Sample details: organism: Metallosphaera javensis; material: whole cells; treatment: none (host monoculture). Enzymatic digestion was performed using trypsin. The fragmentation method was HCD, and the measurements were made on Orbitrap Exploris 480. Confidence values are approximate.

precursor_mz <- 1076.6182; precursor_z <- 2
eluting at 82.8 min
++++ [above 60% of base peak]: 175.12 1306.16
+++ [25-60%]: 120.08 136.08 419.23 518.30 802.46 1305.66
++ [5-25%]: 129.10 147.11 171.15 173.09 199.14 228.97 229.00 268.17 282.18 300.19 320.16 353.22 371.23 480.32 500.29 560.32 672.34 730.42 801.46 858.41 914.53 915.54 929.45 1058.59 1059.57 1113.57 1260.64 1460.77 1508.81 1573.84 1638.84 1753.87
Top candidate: VIGPLVLSLFAIAWYQFSK, 99%
Modified residues: none
Formula: C108H162N22O24
Monoisotopic mass: 2151.2132 Da
Error: +4.0 ppm
Matched intensity: 31%
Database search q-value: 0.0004
Observed mass: 2151.222 Da
Residues whose order the peaks leave open: V1-L5, S8-L9, A11-I12, Y15-S18
Peak labels:
y1+	147.11
y5+	672.34
y6+	858.41
y7+	929.45
y9+	1113.57
y10+	1260.64
y12+	1460.77
y13+	1573.84
b5+	480.32
y1-H2O+	129.10
internal-IGP	268.17
internal-SLFA	419.23
imm(F)	120.08
imm(Y)	136.08
Likely interfering peptide: VVTAFVPGDGGVNFIDEHDEVIIAGIGGTLGR, charge 3, m/z 1075.56; its peaks: y1+ 175.12, b2+ 199.14, b3+ 300.19, b4+ 371.23, b5+ 518.30, y6+ 560.32, y8+ 730.42, y9+ 801.46